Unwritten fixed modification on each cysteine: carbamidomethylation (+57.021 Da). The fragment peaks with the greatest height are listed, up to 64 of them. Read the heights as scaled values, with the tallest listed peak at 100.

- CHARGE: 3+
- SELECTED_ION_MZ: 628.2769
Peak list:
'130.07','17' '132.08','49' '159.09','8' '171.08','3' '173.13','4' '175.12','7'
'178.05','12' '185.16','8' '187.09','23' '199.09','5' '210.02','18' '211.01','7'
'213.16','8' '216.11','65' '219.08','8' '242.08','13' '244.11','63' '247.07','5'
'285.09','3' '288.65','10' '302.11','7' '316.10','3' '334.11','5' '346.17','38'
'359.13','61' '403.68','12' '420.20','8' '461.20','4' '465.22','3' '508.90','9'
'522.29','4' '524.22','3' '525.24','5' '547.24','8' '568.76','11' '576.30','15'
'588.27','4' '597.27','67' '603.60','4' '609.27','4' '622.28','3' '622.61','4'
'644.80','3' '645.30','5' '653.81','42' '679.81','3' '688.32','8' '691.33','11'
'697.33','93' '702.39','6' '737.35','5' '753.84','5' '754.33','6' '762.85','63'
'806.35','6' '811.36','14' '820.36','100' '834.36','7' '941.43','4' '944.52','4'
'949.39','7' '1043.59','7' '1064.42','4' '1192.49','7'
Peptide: GWDMSLGSKDDDRGMGR (confidence 99%)
Theoretical neutral mass: 1881.8098 Da; Observed mass: 1881.809 Da; Stretches of unproven order: G14-G16
Assigned peaks:
* 175.12 = y(1)
* 420.20 = y(4)
* 576.30 = y(5)
* 288.65 = y(5)²⁺
* 691.33 = y(6)
* 346.17 = y(6)²⁺
* 806.35 = y(7)
* 403.68 = y(7)²⁺
* 461.20 = y(8)²⁺
* 525.24 = y(9)²⁺
* 568.76 = y(10)²⁺
* 597.27 = y(11)²⁺
* 653.81 = y(12)²⁺
* 697.33 = y(13)²⁺
* 762.85 = y(14)²⁺
* 508.90 = y(14)³⁺
* 820.36 = y(15)²⁺
* 547.24 = y(15)³⁺
* 609.27 = y(16)³⁺
* 244.11 = b(2)
* 359.13 = b(3)
* 1192.49 = b(11)
* 588.27 = y(11)-H2O²⁺
* 644.80 = y(12)-H2O²⁺
* 645.30 = y(12)-NH3²⁺
* 688.32 = y(13)-H2O²⁺
* 753.84 = y(14)-H2O²⁺
* 754.33 = y(14)-NH3²⁺
* 811.36 = y(15)-H2O²⁺
* 216.11 = a(2)
* 622.28 = parent-H2O³⁺
* 219.08 = int MS
* 247.07 = int DM
* 302.11 = int WD
* 316.10 = int DMS-H2O
* 334.11 = int DMS
* 159.09 = imm W
* 622.61 = parent-H2O³⁺ isotope

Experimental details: Sample species: Arabidopsis thaliana. Enzyme: trypsin.